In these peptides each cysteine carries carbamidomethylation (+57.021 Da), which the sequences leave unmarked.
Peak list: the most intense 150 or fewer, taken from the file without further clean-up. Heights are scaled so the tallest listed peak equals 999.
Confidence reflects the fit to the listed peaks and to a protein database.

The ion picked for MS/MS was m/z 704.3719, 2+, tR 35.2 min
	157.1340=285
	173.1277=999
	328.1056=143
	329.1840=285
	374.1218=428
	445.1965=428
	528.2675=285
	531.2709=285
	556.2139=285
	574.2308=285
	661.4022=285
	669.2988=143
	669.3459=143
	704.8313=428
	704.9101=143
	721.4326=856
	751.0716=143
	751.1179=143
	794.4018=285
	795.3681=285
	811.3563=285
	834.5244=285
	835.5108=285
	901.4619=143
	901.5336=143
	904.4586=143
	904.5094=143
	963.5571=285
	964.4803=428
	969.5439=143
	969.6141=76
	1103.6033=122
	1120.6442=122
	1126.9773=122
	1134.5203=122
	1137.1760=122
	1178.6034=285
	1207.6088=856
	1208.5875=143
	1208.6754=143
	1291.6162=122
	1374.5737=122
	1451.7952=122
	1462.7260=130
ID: SLDEELFSNLLK (confidence 90%)
Molecular formula: C63H102N14O22; Monoisotopic mass: 1406.7293 Da; Mass error: -0.0 ppm; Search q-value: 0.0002; Order not shown by the fragments: S1-L2, D3-E4, F7-K12
Interpreted peaks:
mz,ion
721.4326,y6
834.5244,y7
963.5571,y8
1207.6088,y10
445.1965,b4
574.2308,b5
556.2139,b5-H2O
669.2988,b6-H2O
173.1277,a2
374.1218,int DEE

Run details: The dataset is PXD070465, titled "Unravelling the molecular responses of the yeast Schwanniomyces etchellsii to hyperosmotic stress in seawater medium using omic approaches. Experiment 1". enzyme=trypsin. Tandem mass spectra were obtained on TripleTOF 6600+.